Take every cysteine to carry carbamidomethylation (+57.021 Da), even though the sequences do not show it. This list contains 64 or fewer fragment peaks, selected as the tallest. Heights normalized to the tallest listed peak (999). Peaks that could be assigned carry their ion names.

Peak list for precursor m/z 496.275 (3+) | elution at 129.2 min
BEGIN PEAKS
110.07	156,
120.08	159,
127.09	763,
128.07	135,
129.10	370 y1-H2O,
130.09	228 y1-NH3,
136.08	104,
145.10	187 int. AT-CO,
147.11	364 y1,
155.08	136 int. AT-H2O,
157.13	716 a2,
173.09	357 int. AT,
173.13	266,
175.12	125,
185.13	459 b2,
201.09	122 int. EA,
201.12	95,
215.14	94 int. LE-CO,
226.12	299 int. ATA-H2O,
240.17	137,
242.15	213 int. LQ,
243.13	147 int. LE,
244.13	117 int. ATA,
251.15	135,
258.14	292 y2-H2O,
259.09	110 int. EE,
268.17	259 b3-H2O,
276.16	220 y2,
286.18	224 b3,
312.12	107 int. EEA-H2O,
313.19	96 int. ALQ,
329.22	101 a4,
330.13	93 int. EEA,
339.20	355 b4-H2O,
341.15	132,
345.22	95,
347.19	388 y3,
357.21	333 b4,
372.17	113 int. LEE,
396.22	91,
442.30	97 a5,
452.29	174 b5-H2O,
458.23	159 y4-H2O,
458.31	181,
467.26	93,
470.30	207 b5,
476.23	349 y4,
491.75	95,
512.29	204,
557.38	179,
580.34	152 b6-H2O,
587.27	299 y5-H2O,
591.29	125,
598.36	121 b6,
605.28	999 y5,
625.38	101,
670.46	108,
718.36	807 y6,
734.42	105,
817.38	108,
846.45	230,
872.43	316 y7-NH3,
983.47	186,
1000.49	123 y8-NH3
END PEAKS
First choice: LATALQK[Carbamyl]LEEAEK (very high)
Chemical formula: C64H111N17O23; Monoisotopic mass: 1485.8039 Da; Explained intensity: 71%; Backbone bonds with an ion: 11 of 12; Neutral mass: 1485.803 Da

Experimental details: Sample organism: Homo sapiens. Sample conditions: material: saphenous vein tissue; clinical group: normal saphenous vein; extract: 0.5 M NaCl extract. The protein sample was treated with trypsin for digestion. MS2 fragmentation method: HCD.